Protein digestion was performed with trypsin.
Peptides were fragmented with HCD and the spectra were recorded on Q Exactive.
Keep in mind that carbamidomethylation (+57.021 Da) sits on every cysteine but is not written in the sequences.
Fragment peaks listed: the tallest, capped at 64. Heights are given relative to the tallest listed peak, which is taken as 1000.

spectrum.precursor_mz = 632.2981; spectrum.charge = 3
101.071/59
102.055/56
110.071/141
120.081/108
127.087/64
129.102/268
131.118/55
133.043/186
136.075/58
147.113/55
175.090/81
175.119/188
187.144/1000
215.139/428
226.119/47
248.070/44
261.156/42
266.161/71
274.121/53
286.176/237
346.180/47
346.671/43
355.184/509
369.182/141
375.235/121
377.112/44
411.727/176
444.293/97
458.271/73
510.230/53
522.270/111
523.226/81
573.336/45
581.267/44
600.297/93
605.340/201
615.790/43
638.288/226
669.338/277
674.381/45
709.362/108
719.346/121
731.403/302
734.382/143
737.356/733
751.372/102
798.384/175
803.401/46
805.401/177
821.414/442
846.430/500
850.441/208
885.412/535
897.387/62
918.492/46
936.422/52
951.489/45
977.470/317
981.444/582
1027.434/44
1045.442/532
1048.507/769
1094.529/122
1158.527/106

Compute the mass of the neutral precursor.
Computed: 1893.872 Da. Method: (m/z − 1.00728) × 3.

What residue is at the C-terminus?
Arginine, i.e. R.

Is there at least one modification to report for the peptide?
Yes, it has oxidation on M13.

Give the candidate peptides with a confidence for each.
HKEDAGVICSEFM(+15.99)SLR (high, 99%)

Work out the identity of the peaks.
175.119 -> y1+, 375.235 -> y3+, 522.270 -> y4+, 669.338 -> y5+, 798.384 -> y6+, 885.412 -> y7+, 1045.442 -> y8+, 523.226 -> y8++, 1158.527 -> y9+, 266.161 -> b2+, 510.230 -> b4+, 581.267 -> b5+, 638.288 -> b6+, 737.356 -> b7+, 369.182 -> b7++, 850.441 -> b8+, 458.271 -> y4-CH4SO+, 605.340 -> y5-CH4SO+, 734.382 -> y6-CH4SO+, 821.414 -> y7-CH4SO+, 981.444 -> y8-CH4SO+, 1027.434 -> y8-H2O+, 1094.529 -> y9-CH4SO+, 719.346 -> b7-H2O+, 709.362 -> a7+, 377.112 -> internal CSE, 102.055 -> imm. E, 110.071 -> imm. H, 120.081 -> imm. F, 133.043 -> imm. C(cam)

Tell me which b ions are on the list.
b2, b4, b5, b6, b7 and b8.

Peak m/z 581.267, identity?
The m/z 581.267 peak is b5+, meaning the first 5 residues (HKEDA), charge 1+.